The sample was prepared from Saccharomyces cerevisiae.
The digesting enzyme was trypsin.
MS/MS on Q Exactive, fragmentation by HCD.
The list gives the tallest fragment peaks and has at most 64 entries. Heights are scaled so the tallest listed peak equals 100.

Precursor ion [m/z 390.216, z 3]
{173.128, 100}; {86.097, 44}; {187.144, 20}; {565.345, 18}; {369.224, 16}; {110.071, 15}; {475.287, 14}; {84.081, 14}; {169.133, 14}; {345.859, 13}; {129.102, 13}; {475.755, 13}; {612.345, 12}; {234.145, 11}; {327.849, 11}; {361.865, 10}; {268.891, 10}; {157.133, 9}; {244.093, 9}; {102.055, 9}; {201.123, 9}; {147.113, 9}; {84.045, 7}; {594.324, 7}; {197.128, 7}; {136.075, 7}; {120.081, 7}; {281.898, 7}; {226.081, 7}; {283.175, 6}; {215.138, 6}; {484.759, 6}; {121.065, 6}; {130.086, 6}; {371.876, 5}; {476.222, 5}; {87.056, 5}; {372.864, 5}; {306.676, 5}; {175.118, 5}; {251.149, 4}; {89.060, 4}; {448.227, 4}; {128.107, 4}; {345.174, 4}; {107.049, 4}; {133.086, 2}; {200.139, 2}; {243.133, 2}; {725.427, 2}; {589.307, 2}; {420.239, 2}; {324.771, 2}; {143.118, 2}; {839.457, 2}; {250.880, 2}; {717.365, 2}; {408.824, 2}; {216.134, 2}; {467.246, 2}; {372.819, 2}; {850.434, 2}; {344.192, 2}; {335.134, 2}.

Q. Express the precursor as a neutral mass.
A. From (m/z − 1.00728) × 3 we get 1167.626 Da.

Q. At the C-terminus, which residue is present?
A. K, lysine.

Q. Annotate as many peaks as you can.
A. y(1) +K (147.113), y(2) +S (234.145), y(4) +LQ (475.287), y(5) +H (612.345), y(5) 2+ (306.676), y(6) +L (725.427), y(7) 2+ +N (420.239), y(8) 2+ +E (484.759), b(2) +SL (201.123), y(1)-H2O (129.102), y(1)-NH3 (130.086), y(2)-H2O (216.134), y(3)-H2O (344.192), y(3)-NH3 (345.174), y(8)-H2O 2+ (475.755), a(2) (173.128), internal-LE-CO (215.138), internal-EN-H2O (226.081), internal-LE (243.133), internal-EN (244.093), internal-LH (251.149), E-H2O immonium (84.045), K-NH3 immonium (84.081), L/I immonium (86.097), N immonium (87.056), E immonium (102.055), H immonium (110.071)

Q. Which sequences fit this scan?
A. SLENLHLQSK, probability 0.99

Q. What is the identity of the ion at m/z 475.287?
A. Identity of m/z 475.287: y(4) - the last 4 residues (LQSK), charge 1+.

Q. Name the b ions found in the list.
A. b2.

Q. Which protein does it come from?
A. RQC trigger complex subunit RQT4 (RQT4, P36119), residues 457 to 466.

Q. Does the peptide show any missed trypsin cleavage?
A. Zero missed sites.